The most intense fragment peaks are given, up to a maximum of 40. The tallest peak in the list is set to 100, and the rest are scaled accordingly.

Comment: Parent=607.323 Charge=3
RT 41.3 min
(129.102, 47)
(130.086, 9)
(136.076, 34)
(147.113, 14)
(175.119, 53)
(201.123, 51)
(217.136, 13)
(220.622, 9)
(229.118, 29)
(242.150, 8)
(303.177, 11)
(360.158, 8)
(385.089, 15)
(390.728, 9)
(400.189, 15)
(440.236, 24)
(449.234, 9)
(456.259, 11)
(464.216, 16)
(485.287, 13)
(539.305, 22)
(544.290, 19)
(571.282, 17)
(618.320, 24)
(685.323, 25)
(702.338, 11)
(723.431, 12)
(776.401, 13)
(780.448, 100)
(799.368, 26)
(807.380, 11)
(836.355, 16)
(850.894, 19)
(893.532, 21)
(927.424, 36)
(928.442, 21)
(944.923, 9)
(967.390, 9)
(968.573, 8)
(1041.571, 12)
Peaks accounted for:
m/z 175.119: y(1)
m/z 303.177: y(2)
m/z 440.236: y(3)
m/z 220.622: y(3)^2+
m/z 539.305: y(4)
m/z 723.431: y(6)
m/z 780.448: y(7)
m/z 390.728: y(7)^2+
m/z 893.532: y(8)
m/z 456.259: b(4)
m/z 571.282: b(5)
m/z 685.323: b(7)
m/z 799.368: b(8)
m/z 400.189: b(8)^2+
m/z 927.424: b(9)
m/z 464.216: b(9)^2+
m/z 201.123: int. LD-28
m/z 229.118: int. LD
m/z 242.150: int. QL
Ranked matches:
* RALDDGGNQLGALVHQR [0.99]
Modifications: none
Molecular formula: C75H126N28O25
Calculated monoisotopic mass: 1818.9449 Da
Explained intensity: 60%
Bond coverage: 11 of 16
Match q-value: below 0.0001
Source protein: Far upstream element (FUSE) binding protein 3 (Fubp3, A2AJ71)
Measured neutral mass: 1818.947 Da
Residues whose order the peaks leave open: R1-D4, A12-L13

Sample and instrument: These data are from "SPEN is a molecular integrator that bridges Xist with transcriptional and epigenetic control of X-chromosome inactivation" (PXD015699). Species: Mus musculus. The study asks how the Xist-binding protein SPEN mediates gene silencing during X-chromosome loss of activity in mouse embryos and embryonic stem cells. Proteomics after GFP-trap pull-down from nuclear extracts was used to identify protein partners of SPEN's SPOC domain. The protease here was trypsin. Spectra were acquired by HCD fragmentation; the instrument was Q Exactive HF-X.